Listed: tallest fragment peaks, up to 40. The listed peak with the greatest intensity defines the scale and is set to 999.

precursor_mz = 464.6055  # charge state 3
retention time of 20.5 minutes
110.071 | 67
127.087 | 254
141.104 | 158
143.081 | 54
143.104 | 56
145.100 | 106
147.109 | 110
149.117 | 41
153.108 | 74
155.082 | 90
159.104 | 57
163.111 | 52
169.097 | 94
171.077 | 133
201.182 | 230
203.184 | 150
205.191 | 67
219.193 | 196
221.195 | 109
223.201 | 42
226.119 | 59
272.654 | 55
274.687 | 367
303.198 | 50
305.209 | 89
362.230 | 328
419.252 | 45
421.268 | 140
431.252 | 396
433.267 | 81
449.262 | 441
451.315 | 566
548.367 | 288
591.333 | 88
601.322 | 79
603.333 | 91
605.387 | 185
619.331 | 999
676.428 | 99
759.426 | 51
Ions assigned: 451.315 y1 | 548.367 y2 | 274.687 y2^2 | 605.387 y3 | 303.198 y3^2 | 676.428 y4 | 362.230 b1 | 419.252 b2 | 619.331 b4 | 601.322 b4-H2O | 591.333 a4 | 127.087 internal GP-CO | 155.082 internal GP | 169.097 internal AP | 226.119 internal PAG | 305.209 cleaved tag
Sequence: (itraq8)-GGEAPAGPK(itraq8) - 0.99
Calculated monoisotopic mass: 1390.8030 Da | Intensity explained: 55% | Cleavages seen: 7 of 8 | Source protein: G protein-coupled receptor 68 (GPR68, A0A452E1K6) | Protein positions: 2-10 | Protein's organism: Capra hircus | Residues the ladder does not order: E3-A4

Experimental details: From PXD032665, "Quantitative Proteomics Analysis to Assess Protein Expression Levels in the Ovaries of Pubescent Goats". Sample organism: Capra hircus. Sample details: strain: Anhui white goat; material: ovary; itraq mix: prepubertal and pubertal ovaries. The protein sample was treated with trypsin for digestion. Instrument: Q Exactive HF.